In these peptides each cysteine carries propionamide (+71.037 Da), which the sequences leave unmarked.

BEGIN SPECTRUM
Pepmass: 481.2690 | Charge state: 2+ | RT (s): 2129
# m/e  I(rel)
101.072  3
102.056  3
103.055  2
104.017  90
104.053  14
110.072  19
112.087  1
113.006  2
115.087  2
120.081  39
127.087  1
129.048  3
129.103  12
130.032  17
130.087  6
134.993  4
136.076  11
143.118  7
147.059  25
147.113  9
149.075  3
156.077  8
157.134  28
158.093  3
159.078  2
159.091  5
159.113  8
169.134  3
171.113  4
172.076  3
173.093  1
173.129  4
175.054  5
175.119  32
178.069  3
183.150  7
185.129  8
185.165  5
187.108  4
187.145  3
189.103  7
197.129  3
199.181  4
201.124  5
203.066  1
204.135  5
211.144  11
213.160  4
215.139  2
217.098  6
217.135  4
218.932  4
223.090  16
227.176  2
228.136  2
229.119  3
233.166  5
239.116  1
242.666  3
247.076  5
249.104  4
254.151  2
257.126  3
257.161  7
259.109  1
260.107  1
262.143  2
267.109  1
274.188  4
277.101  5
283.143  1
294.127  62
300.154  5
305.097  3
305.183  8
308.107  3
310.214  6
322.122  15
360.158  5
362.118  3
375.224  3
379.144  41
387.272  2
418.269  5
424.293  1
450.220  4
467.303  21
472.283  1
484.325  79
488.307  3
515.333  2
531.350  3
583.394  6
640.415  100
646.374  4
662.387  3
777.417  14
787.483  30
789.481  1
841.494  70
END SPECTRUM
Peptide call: CFGVPLVR
Conf.: 99%
Next best: -
PTMs: only the fixed ones
Theoretical neutral mass: 960.5215 Da
Precursor error: +2.0 ppm
Explained intensity: 49%
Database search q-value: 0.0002
Residues the ladder does not order: none
Fragment annotation: imm. R-NH3 112.087, imm. F 120.081, a1 147.059, y1-NH3 158.093, internal-VP-CO 169.134, y1 175.119, internal-PL-CO 183.150, internal-LV-CO 185.165, internal-VP 197.129, internal-PL 211.144, internal-LV 213.160, y4++ 242.666, internal-GVP 254.151, y2-NH3 257.161, y2 274.188, a2 294.127, internal-VPL 310.214, b2 322.122, b3 379.144, y3 387.272, y4-NH3 467.303, y4 484.325, y5 583.394, y6 640.415, y7 787.483

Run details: Digest: trypsin. Spectra were acquired on Q Exactive.